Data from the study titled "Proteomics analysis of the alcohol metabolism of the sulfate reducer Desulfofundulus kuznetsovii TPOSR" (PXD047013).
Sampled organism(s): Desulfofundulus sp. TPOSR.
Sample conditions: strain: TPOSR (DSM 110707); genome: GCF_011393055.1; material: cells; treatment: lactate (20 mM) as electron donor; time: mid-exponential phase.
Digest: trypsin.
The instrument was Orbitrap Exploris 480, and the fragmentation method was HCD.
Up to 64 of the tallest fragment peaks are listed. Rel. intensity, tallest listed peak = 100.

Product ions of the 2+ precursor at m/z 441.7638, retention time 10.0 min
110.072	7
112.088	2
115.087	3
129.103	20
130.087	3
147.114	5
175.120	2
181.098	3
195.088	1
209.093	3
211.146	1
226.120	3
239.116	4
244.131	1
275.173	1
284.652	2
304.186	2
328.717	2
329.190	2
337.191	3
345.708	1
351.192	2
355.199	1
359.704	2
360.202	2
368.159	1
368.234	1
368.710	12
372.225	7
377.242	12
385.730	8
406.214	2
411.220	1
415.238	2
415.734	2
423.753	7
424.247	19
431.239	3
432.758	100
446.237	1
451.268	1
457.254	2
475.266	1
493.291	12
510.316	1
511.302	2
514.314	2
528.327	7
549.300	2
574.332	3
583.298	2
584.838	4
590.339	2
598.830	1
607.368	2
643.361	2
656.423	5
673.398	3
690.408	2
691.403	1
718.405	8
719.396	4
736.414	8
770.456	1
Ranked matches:
#1 EPKRPQK (99%)
Modified residues: none
Molecular formula: C38H67N13O11
Cleavages seen: 6 of 6
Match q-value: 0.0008
From protein: Dissimilatory sulfite reductase alpha subunit (SAMN02745219_00872, A0A1M6D9M2)
Observed mass: 881.513 Da
Cleavage: one end was not made by the enzyme
Residues whose order the peaks leave open: none
Assignments: Imm-R-NH3 at 112.088, y1-H2O at 129.103, y1-NH3 at 130.087, y1 at 147.114, b2-H2O at 209.093, PQ internal at 226.120, y2 at 275.173, y5²⁺ at 328.717, b3-H2O at 337.191, b3 at 355.199, b6-H2O²⁺ at 359.704, b6-NH3²⁺ at 360.202, b6²⁺ at 368.710, y3 at 372.225, y6²⁺ at 377.242, precursor-H2O²⁺ at 432.758, b4-H2O at 493.291, y4-H2O at 510.316, b4 at 511.302, y4 at 528.327, b5-H2O at 590.339, PKRPQ internal at 607.368, y5 at 656.423, b6-H2O at 718.405, b6 at 736.414